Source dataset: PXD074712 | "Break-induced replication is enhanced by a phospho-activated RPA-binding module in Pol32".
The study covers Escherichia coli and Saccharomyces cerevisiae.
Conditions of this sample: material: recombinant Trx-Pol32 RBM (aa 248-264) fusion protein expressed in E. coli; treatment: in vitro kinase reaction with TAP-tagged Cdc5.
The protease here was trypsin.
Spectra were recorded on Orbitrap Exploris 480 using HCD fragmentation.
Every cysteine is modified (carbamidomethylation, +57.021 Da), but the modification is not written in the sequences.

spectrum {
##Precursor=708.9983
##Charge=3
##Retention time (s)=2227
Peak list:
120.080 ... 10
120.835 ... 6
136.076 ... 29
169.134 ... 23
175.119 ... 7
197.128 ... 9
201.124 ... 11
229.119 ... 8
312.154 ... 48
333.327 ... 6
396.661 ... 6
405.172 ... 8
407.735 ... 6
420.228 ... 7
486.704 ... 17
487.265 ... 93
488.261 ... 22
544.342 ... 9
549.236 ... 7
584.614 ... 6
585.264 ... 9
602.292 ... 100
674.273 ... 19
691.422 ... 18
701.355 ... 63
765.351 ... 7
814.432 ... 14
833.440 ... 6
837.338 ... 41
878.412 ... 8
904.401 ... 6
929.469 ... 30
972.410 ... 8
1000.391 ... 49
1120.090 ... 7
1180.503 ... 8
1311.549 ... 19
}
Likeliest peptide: MNYHQYYPVDIVN(deam)GPGTR
Assignment confidence: near certain
Molecular formula: C95H137N25O29S
Mass error: -0.2 ppm
Cleavages seen: 10 of 17
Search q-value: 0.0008
Protein match: Anaerobic ribonucleoside-triphosphate reductase-activating protein (nrdG, P0A9N9)
Location: 1-18
Species: Escherichia coli
Measured neutral mass: 2123.973 Da
Annotation: 175.119 [y1]; 487.265 [y5]; 602.292 [y6]; 701.355 [y7]; 814.432 [y8]; 929.469 [y9]; 674.273 [b5]; 837.338 [b6]; 1000.391 [b7]; 549.236 [b8 2+]; 1311.549 [b10]; 585.264 [y6-NH3]; 972.410 [a7]; 169.134 [int PV-CO]; 197.128 [int PV]; 201.124 [int DI-CO]; 229.119 [int DI]; 312.154 [int PVD]; 136.076 [imm Y]